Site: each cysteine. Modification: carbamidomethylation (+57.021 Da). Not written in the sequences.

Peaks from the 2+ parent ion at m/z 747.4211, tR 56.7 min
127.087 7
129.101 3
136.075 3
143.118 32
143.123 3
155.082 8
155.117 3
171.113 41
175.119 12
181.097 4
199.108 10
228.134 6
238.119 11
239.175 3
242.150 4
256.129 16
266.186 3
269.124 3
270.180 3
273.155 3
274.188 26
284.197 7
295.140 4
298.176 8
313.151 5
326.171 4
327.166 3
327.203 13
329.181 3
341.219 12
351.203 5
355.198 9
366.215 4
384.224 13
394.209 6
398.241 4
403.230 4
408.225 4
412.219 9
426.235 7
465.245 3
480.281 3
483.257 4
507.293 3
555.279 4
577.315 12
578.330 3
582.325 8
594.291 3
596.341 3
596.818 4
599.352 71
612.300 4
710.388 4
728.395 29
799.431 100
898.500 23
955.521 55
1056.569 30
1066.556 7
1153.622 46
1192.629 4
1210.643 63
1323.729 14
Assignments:
- y1, 175.12
- y2, 274.19
- y3, 403.23
- y5, 599.35
- y6, 728.40
- y7, 799.43
- y8, 898.50
- y9, 955.52
- y10, 1056.57
- y11, 1153.62
- y11++, 577.32
- y12, 1210.64
- y13, 1323.73
- b2, 171.11
- b3, 284.20
- b4, 341.22
- b7, 596.34
- y5-NH3, 582.33
- y6-H2O, 710.39
- y12-H2O, 1192.63
- y12-H2O++, 596.82
- b3-H2O, 266.19
- b7-H2O, 578.33
- a2, 143.12
- internal GP-CO, 127.09
- internal GP, 155.08
- internal PT-H2O, 181.10
- internal PT, 199.11
- internal GVA, 228.13
- internal GPT-H2O, 238.12
- internal GPT, 256.13
- internal VLG, 270.18
- internal GPTG, 313.15
- internal EPV, 326.17
- internal TGVA, 329.18
- internal PTGV, 355.20
- internal PTGVA, 426.24
- internal PTGVAE, 555.28
Match: AVLGPTGVAEPVEVR (0.99)
Organism: Homo sapiens | Observed mass: 1492.828 Da | Order not shown by the fragments: A1-V2, P11-V12

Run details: Source organism: Homo sapiens. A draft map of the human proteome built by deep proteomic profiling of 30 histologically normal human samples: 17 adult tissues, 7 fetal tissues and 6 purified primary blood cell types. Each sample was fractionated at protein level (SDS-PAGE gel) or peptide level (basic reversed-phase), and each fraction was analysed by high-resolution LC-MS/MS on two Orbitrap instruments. Sample details: clinical group: histologically normal; time: adult; material: gallbladder; extract: basic reversed-phase peptide fractionation; method: basic reversed-phase fractionation, LTQ Orbitrap Elite; fraction: 05. Frag. method: HCD.